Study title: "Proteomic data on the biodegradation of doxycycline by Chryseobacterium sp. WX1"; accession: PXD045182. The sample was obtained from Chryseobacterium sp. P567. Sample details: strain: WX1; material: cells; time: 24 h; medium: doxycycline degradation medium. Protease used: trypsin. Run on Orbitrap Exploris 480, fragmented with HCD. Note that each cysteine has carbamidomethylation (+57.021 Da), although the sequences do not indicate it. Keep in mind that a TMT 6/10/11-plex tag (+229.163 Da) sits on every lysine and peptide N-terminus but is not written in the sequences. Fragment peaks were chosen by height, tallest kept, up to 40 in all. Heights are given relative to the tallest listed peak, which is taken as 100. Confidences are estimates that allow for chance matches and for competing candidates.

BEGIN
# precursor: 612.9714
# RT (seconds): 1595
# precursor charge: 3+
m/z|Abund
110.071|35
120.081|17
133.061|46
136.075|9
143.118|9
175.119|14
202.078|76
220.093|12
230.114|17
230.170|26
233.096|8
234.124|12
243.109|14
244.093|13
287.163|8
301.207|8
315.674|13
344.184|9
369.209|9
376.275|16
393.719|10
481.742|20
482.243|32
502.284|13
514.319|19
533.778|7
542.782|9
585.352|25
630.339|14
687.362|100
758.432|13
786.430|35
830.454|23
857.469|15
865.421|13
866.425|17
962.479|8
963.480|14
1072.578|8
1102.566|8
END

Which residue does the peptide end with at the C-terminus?
N, asparagine.

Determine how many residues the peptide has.
17 amino acid residues.

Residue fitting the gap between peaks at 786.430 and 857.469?
The spacing of 71.039 matches alanine (A), whose residue mass is 71.037.

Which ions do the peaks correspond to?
{"y1 +N": 133.061, "b1 +A": 301.207, "b3 +SN": 502.284, "b5 +AG": 630.339, "b6 +G": 687.362, "b7 +V": 786.430, "b8 +A": 857.469, "b11 +TSG": 1102.566, "y2-H2O": 243.109, "y2-NH3": 244.093, "a7": 758.432, "tag ion": 230.170}

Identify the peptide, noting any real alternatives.
ASNAGGVATSGLEMTQN 99%

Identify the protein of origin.
Glutamate dehydrogenase (EG352_15625, A0A1Z3W798, Chryseobacterium indologenes), residues 375 to 391 (shared; other genes: 3).

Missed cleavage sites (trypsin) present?
Zero.

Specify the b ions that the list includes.
b1, b3, b5, b6, b7, b8 and b11.